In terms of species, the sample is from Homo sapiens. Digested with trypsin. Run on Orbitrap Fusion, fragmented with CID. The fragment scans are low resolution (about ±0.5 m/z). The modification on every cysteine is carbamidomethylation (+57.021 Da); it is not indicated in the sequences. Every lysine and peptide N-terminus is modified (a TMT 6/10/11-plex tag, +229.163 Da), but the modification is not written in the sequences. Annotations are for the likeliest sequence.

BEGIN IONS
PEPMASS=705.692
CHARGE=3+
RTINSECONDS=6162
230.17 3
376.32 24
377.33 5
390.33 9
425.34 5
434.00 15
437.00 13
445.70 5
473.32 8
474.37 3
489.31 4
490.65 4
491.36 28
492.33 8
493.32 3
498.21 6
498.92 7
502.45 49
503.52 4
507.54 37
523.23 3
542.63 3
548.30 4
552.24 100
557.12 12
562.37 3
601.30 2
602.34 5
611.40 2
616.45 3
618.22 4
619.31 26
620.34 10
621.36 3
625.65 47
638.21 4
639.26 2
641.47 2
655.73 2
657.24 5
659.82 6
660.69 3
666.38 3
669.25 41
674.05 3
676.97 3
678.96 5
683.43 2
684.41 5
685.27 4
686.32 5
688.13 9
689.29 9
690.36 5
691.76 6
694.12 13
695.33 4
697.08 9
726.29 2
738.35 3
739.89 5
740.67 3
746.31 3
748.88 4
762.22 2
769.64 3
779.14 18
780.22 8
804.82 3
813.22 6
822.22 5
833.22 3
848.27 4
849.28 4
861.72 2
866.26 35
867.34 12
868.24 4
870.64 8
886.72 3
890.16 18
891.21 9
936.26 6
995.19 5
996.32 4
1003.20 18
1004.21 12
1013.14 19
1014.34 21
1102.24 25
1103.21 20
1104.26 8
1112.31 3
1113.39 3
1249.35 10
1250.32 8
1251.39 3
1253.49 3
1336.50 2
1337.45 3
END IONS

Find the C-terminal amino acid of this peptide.
Lysine [K].

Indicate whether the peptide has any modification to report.
No.

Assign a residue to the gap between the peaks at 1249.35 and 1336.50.
They sit 87.15 apart, and that matches serine (S) (residue mass 87.03).

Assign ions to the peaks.
y4++ 390.33, b8++ 502.45, y6++ 507.54, b9++ 552.24, y7++ 557.12, b3 618.22, y3 619.31, y3 isotope 620.34, b10++ 625.65, b11++ 669.25, b4 689.29, b4 isotope 690.36, y4 779.14, y4 isotope 780.22, b6 833.22, y5 866.26, y5 isotope 867.34, b14++ 870.64, b7 890.16, b7 isotope 891.21, b8 1003.20, b8 isotope 1004.21, y6 1013.14, b9 1102.24, b9 isotope 1103.21, y7 1112.31, b10 1249.35, b10 isotope 1250.32, b11 1336.50

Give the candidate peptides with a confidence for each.
VCEAGSGLVFSCQDK
Probability correct: 0.99

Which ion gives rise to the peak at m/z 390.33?
Ion: y4++. m/z: 390.33. Corresponds to the last 4 residues (CQDK), charge 2+.

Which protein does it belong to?
Tumor necrosis factor receptor superfamily member 16 (NGFR, P08138), residues 127 to 141.

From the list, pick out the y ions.
y3, y4, y5, y6 and y7.

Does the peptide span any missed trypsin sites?
No, none.